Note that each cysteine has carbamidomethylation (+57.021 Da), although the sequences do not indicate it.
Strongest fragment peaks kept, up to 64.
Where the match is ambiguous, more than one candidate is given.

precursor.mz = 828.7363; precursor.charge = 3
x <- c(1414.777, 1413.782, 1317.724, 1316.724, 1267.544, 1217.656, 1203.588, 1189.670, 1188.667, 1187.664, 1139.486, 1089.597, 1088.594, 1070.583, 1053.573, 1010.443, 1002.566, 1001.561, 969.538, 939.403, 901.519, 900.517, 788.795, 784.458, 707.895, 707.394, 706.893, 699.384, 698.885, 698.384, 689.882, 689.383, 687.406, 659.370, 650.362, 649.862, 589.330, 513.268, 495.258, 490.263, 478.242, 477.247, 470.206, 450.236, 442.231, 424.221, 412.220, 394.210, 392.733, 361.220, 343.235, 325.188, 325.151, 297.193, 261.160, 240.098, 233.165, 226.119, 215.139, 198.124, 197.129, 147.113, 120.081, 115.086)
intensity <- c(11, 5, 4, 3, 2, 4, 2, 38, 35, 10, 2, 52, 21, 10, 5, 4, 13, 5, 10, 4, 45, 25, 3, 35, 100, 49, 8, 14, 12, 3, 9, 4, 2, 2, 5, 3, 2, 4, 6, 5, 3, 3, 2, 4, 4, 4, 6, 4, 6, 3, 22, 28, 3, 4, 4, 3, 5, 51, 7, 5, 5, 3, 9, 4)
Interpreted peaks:
147.11,y1
343.24,y3
687.41,y7
784.46,y8
392.73,y8^2
969.54,y10
1070.58,y11
1217.66,y12
261.16,b2
939.40,b8
1010.44,b9
1139.49,b10
1267.54,b11
233.17,a2
120.08,F immonium
Plausible peptides:
* FLSQNMM(+15.99)AAEQFTGQPGSTVPVK [tentative, 55%]
* FLSQNM(+15.99)MAAEQFTGQPGSTVPVK [tentative, 45%]
The site of the modification is ambiguous.
Protein match: ATP synthase subunit beta (atpD, P9WPU5); Residues: 422-444; Taxon: Mycobacterium tuberculosis; Precursor neutral mass: 2483.187 Da

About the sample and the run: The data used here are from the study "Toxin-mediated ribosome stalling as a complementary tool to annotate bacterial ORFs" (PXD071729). The sample material stems from Mycobacterium tuberculosis H37Rv. Proteins were subjected to digestion with trypsin. Spectra were acquired on Orbitrap Eclipse.